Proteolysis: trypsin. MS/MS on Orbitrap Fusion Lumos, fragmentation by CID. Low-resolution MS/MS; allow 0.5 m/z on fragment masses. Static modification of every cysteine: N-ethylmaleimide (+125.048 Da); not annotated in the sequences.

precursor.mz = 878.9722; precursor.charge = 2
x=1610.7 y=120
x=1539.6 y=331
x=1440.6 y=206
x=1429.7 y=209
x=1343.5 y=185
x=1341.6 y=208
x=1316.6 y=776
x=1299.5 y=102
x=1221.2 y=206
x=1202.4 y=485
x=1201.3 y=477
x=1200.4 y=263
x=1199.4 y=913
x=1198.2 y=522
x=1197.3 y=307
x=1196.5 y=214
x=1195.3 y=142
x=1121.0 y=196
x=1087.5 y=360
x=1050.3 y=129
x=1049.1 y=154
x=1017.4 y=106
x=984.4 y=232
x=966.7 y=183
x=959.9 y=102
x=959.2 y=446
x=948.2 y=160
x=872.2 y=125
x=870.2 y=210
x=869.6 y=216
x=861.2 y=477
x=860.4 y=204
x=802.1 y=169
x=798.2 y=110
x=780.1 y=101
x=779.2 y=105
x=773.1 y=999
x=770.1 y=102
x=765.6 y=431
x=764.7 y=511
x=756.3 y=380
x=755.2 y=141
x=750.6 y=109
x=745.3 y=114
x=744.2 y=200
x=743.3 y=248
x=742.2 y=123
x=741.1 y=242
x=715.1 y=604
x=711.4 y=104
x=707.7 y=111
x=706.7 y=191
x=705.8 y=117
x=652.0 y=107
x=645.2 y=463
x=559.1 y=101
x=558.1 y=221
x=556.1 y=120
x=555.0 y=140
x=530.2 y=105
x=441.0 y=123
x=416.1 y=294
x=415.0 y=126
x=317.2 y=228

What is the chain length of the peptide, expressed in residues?
It contains 16 residues.

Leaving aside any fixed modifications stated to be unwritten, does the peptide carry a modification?
No, none to report.

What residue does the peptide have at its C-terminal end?
K = lysine.

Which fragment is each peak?
y3 = 317.2; y4 = 416.1; y6 = 645.2; y7 = 773.1; y8 = 872.2; y9 = 959.2; y10 = 1087.5; y11 = 1202.4; y12 = 1316.6; y13 = 1429.7; y13++ = 715.1; y14++ = 764.7; b4 = 441.0; b5 = 555.0; b7 = 798.2; b9 = 984.4; b12 = 1341.6; b13 = 1440.6; b14 = 1539.6; b15 = 1610.7; y7-H2O = 755.2; y12-NH3 = 1299.5; b6-H2O = 652.0; b11-NH3 = 1196.5; a7 = 770.1; parent-H2O++ = 869.6

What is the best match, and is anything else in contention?
EVVINDQSVQTQVVAK, 99%

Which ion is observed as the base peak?
mz=773.1; ion=y7; description=the last 7 residues (QTQVVAK), charge 1+